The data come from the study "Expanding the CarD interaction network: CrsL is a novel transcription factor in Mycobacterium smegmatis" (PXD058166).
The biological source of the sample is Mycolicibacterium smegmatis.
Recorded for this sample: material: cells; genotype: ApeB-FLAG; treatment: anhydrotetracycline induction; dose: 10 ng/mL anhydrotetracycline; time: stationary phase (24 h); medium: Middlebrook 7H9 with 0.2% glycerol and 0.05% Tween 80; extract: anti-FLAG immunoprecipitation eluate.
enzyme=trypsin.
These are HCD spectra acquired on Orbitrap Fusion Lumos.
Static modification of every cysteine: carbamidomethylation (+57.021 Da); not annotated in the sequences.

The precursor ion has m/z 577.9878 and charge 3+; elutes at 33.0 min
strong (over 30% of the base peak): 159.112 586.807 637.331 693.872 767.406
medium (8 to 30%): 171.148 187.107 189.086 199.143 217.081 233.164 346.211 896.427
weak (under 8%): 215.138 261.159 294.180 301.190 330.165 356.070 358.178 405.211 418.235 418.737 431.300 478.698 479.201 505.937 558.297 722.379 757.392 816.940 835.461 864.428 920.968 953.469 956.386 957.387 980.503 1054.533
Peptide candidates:
#1 VVFITGGGAGVGAEVSRR (highly likely)
Mods: none; Cleavages seen: 6 of 17; Protein: Short-chain dehydrogenase/reductase SDR (MSMEI_4090, I7FPA9); Residues: 12-29
Explained peaks: 159.112 -> internal VS-CO; 171.148 -> a2+; 187.107 -> internal VS; 199.143 -> b2+; 215.138 -> internal IT; 233.164 -> internal FI-CO; 261.159 -> internal FI; 346.211 -> b3+; 558.297 -> y12++; 586.807 -> y13++; 637.331 -> y14++; 693.872 -> y15++; 757.392 -> y7-NH3+; 767.406 -> y16++; 816.940 -> y17++